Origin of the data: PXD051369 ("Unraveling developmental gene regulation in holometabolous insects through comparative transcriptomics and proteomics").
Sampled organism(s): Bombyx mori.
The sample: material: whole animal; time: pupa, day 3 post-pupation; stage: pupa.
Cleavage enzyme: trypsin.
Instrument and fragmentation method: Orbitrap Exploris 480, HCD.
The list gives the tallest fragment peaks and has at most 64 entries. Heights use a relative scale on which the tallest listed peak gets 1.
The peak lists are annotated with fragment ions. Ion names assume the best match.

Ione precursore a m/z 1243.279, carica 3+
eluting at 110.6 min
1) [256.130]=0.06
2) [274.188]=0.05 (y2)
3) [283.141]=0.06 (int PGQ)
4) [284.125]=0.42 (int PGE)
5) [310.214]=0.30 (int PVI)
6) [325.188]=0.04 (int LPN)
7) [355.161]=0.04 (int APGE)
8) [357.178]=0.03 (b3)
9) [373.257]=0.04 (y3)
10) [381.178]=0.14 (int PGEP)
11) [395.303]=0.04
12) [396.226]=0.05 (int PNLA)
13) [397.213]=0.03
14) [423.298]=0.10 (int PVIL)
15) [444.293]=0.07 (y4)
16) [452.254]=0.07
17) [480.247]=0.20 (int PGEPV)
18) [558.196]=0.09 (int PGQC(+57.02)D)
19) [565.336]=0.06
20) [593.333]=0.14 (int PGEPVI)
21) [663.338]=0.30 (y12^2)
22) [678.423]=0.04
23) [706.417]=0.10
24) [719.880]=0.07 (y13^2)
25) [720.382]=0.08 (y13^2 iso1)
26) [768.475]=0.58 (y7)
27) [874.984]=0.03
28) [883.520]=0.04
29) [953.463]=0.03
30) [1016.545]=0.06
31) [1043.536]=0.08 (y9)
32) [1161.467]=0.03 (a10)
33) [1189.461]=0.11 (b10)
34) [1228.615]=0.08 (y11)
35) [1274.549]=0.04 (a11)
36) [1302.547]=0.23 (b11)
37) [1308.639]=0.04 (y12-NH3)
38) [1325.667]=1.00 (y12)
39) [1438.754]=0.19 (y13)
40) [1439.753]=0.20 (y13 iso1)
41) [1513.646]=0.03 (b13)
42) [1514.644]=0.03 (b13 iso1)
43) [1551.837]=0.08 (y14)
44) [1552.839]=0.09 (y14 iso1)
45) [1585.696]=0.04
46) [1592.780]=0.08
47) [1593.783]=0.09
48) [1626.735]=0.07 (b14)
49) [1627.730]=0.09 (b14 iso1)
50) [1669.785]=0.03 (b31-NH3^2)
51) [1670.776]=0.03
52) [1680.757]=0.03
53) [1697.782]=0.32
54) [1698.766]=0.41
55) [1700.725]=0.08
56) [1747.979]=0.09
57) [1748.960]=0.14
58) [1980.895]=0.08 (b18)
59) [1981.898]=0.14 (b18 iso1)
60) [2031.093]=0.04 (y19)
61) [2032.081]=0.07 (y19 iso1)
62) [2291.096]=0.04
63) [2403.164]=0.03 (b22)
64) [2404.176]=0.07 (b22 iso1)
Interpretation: IDQSDDAC(+57.02)FHLPNLAPGEPVILPGQC(+57.02)DPNIAVVR
Assignment confidence: strong
Modified residues: carbamidomethylation on C8 and carbamidomethylation on C26
Molecular formula: C162H255N45O52S2
Share of listed intensity explained: 75%
Bond coverage: 16 of 33
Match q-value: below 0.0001
Residues whose order the peaks leave open: I1-Q3, S4-H10, P12-N13, P16-E18, P19-V20, G24-Q25, C26-D27, P28-I30, V33-R34